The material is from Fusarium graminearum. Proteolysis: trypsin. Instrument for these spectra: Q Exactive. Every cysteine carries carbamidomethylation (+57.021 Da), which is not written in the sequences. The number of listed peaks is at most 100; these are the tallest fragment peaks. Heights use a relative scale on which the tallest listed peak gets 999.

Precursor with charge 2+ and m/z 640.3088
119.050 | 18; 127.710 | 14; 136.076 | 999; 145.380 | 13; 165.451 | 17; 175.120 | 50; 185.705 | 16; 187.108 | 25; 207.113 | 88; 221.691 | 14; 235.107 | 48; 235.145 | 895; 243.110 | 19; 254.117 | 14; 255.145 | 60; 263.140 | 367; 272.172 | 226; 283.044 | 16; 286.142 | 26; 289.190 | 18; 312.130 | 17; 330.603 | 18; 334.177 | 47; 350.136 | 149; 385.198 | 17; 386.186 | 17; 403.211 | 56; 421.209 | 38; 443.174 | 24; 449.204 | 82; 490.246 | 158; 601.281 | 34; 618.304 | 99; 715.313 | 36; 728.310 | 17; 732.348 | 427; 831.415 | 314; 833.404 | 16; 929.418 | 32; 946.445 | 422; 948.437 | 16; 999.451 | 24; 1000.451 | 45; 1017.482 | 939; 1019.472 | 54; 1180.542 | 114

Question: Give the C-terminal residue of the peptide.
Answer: That is arginine (R).

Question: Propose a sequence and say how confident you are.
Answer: VYADVNQSMPR - high

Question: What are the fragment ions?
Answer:
ion	m/z
Imm-Y	136.08
y1	175.12
internal-YA-CO	207.11
internal-YA	235.11
a2	235.15
internal-NQ	243.11
y2-NH3	255.15
b2	263.14
y2	272.17
internal-ADV	286.14
b3	334.18
internal-YAD	350.14
y3-NH3	386.19
y3	403.21
a4	421.21
b4	449.20
y4	490.25
y5-NH3	601.28
y5	618.30
y6	732.35
y7	831.42
y8-NH3	929.42
y8	946.45
y9-NH3	1000.45
y9	1017.48
y10	1180.54